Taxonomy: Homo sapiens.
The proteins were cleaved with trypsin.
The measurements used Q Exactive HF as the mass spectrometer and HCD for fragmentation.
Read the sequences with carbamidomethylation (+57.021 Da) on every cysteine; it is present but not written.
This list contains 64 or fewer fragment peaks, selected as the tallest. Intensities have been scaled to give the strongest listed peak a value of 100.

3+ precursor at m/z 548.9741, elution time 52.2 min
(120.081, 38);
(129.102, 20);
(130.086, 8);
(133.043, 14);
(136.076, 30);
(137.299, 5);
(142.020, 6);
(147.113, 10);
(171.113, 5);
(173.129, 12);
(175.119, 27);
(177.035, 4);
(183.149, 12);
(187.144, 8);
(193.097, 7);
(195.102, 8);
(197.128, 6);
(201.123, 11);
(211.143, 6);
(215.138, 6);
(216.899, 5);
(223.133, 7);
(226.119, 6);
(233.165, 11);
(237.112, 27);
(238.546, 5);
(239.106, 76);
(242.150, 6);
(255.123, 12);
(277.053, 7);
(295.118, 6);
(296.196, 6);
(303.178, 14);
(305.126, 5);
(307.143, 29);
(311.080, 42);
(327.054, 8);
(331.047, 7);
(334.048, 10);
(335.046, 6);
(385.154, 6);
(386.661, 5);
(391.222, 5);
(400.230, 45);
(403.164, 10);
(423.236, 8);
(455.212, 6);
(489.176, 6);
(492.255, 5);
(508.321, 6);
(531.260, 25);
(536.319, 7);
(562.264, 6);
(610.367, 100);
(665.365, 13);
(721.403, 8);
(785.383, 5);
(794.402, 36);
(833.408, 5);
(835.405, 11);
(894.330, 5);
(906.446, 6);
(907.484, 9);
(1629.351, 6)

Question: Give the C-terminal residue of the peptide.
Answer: Arginine, written R.

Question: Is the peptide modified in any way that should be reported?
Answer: None to report.

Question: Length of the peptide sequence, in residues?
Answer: A total of 14 residues.

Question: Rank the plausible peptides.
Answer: TLAHLEELQPLPQR
Estimated probability: 99%
Other candidates: none close

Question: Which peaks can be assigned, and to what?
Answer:
175.12 → y(1)
303.18 → y(2)
400.23 → y(3)
610.37 → y(5)
215.14 → b(2)
423.24 → b(4)
536.32 → b(5)
665.37 → b(6)
794.40 → b(7)
907.48 → b(8)
721.40 → y(6)-17
197.13 → b(2)-18
187.14 → a(2)
508.32 → a(5)

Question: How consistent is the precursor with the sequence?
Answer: By calculation the m/z is 548.9738, which means an error of +0.6 ppm.

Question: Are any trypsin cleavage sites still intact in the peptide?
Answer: No missed cleavages.